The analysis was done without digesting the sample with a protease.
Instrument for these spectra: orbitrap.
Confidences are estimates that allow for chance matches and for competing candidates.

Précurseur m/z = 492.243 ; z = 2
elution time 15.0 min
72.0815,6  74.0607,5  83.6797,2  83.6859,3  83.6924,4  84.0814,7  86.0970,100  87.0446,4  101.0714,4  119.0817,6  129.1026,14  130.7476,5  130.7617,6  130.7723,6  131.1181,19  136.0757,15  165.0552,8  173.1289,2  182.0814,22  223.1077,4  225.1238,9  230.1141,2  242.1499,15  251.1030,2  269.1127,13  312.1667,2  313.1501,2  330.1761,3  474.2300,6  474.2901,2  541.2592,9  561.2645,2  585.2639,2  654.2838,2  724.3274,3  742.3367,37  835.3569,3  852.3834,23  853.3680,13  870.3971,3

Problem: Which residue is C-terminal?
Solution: Y = tyrosine.

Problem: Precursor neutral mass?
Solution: Applying (m/z − 1.00728) × 2 yields 982.471 Da.

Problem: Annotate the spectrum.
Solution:
182.0814 y1 +Y
269.1127 y2 +S
541.2592 y5 +KGS
742.3367 y7 +SN
870.3971 y8 +Q
242.1499 b2 +IQ
251.1030 y2-H2O
724.3274 y7-H2O
852.3834 y8-H2O
853.3680 y8-NH3
225.1238 b2-NH3
312.1667 internal SNK-H2O
330.1761 internal SNK
84.0814 immonium K-NH3
86.0970 immonium L/I
101.0714 immonium Q
136.0757 immonium Y

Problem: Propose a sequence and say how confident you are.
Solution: IQSNKGSSY
Posterior probability: 99%

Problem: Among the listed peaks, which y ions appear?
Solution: y1, y2, y5, y7 and y8.

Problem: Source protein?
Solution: Dual E2 ubiquitin-conjugating enzyme/E3 ubiquitin-protein ligase BIRC6 (BIRC6, Q9NR09), residues 2261 to 2269.

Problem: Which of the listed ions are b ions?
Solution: b2.